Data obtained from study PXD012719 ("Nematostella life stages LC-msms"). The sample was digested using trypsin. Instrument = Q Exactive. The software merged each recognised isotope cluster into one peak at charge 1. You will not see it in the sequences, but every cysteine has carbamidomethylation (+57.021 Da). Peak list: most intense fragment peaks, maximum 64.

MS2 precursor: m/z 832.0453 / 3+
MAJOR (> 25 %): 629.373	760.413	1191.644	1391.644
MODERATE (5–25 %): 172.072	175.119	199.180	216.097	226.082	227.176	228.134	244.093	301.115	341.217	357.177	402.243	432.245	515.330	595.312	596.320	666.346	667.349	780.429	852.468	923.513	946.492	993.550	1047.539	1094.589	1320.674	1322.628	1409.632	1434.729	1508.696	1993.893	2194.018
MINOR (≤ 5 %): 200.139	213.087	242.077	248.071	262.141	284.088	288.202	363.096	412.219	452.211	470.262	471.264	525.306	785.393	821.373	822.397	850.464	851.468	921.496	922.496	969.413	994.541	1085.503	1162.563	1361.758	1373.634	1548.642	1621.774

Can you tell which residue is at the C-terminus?
R, arginine.

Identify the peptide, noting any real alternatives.
NGETYNGHLVSCDTWMNINLR (high)

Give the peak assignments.
760.413 (y6), 629.373 (y5), 341.217 (int(INL)), 946.492 (y7), 1409.632 (y11), 2194.018 (y18), 301.115 (b3), 1047.539 (y8), 402.243 (y3), 172.072 (b2), 515.330 (y4), 1508.696 (y12), 175.119 (y1), 1085.503 (b10), 1162.563 (y9), 1548.642 (b14), 363.096 (int(SCD)), 1621.774 (y13), 969.413 (b9-NH3), 288.202 (y2), 284.088 (b3-NH3)

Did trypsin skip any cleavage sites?
Zero missed sites.

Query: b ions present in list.
b2, b3, b10 and b14.

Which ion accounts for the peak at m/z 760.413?
m/z: 760.413 | Ion: y6 | Description: the last 6 residues (MNINLR), charge 1+